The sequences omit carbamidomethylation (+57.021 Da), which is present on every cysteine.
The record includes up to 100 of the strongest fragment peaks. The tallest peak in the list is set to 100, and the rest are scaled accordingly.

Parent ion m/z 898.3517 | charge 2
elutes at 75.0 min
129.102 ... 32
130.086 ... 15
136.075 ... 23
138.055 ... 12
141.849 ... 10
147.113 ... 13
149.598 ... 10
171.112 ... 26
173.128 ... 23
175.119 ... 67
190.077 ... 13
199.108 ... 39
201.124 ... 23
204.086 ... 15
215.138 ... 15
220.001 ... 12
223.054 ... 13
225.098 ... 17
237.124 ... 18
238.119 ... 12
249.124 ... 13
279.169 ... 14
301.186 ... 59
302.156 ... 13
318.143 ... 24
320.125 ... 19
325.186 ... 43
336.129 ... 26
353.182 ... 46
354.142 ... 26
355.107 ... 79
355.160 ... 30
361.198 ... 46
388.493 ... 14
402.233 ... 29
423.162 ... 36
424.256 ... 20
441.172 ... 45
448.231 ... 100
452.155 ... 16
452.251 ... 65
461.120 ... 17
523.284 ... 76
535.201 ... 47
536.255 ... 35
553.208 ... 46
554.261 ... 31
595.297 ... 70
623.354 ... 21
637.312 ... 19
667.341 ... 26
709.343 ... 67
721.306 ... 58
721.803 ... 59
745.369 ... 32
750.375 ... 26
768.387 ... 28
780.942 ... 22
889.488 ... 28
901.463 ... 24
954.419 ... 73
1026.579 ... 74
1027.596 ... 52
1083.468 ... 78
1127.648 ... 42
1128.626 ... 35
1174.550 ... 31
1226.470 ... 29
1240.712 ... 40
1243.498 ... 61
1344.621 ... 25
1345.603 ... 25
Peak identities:
y_1	175.119
b_3	355.107
y_2	361.198
y_3	448.231
b_5-H2O	535.201
b_5	553.208
y_4	595.297
y_5	709.343
y_11++	721.306
y_11++ iso1	721.803
y_7	954.419
y_8	1083.468
y_9-NH3	1226.470
y_9	1243.498
ID: CPN[-17.0265]PTCENMNFSWR
Estimated confidence: likely

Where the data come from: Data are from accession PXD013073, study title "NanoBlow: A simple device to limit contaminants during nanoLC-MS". This sample is of Mus musculus origin. Sample details: material: brain tryptic digest; dose: 100 ng peptide injected. The peptides come from proteins digested with trypsin. Acquired on Q Exactive with HCD.